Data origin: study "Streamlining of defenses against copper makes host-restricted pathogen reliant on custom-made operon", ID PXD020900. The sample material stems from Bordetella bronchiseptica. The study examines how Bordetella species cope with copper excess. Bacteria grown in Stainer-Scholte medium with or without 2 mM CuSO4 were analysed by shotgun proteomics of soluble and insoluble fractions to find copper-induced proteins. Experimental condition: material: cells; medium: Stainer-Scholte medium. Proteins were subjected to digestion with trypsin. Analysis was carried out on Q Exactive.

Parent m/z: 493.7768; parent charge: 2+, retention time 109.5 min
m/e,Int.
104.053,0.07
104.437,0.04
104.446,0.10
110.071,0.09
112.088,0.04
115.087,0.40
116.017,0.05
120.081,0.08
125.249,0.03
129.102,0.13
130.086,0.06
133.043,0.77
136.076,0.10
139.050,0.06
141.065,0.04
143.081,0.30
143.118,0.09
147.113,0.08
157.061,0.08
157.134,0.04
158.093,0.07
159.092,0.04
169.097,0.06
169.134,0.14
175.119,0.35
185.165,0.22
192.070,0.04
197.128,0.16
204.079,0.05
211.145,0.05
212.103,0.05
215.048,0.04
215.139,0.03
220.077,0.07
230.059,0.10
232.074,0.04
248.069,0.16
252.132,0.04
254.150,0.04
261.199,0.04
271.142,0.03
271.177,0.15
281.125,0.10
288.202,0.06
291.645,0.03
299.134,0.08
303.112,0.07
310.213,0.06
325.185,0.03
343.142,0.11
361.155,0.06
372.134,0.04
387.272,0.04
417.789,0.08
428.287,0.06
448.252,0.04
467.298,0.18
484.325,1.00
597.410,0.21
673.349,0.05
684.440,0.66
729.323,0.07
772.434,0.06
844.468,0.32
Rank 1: AAC(cam)SLPVLR, 99%
Mods: carbamidomethylation on C3
Error: +1.2 ppm
Bond coverage: 7 of 8
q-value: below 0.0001
Taxon: Bordetella bronchiseptica
Order taken from the database: none
Ion assignments: 484.33 (y4), 133.04 (imm(C(cam))), 684.44 (y6), 115.09 (a2), 175.12 (y1), 844.47 (y7), 143.08 (b2), 597.41 (y5), 467.30 (y4-NH3), 197.13 (internal PV), 248.07 (internal C(cam)S), 271.18 (y2-NH3), 169.13 (internal PV-CO), 343.14 (internal C(cam)SL-H2O), 230.06 (internal C(cam)S-H2O), 303.11 (b3), 220.08 (internal C(cam)S-CO), 158.09 (y1-NH3), 288.20 (y2), 310.21 (internal LPV), 361.16 (internal C(cam)SL), 204.08 (internal AC(cam)-CO), 211.15 (internal LP), 387.27 (y3), 372.13 (b4-H2O), 232.07 (internal AC(cam)), 112.09 (imm(R-NH3))